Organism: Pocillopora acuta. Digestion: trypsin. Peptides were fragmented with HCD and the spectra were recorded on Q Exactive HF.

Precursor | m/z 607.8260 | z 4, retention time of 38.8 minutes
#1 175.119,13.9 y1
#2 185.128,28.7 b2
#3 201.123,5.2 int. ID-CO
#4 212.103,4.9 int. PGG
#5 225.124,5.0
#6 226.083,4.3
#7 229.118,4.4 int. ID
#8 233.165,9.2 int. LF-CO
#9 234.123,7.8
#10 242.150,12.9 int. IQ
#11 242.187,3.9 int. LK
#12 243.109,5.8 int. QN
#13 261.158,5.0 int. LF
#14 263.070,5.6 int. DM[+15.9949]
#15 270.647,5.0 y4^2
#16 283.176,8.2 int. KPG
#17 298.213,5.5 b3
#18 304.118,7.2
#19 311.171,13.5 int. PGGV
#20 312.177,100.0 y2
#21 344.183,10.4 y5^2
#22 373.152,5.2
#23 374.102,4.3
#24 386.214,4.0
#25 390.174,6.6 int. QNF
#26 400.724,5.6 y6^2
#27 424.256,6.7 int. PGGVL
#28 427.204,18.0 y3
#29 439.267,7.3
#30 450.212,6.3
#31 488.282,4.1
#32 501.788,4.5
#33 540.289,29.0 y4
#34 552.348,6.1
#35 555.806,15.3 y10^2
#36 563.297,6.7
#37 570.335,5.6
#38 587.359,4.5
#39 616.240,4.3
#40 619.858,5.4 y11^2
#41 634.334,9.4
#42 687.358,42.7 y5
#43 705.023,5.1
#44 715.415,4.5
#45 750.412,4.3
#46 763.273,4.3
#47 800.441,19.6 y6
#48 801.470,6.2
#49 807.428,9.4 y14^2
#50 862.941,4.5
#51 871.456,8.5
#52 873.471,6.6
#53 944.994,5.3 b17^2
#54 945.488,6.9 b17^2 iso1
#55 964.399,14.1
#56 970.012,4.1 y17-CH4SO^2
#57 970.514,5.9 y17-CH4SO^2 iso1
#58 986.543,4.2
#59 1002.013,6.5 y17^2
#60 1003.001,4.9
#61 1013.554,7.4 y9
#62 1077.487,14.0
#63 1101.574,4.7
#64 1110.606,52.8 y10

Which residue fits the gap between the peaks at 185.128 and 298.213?
Difference 113.085, in line with leucine or isoleucine (L/I) (residue mass 113.084).

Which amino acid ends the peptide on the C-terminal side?
R, arginine.

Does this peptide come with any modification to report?
Yes, list oxidation on M9.

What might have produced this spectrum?
LAIQNFQDM[+15.9949]LKPGGVLFIDHR - very high

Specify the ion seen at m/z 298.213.
m/z 298.213 represents b3, namely the first 3 residues (LAI), charge 1+.

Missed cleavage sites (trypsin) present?
There are none.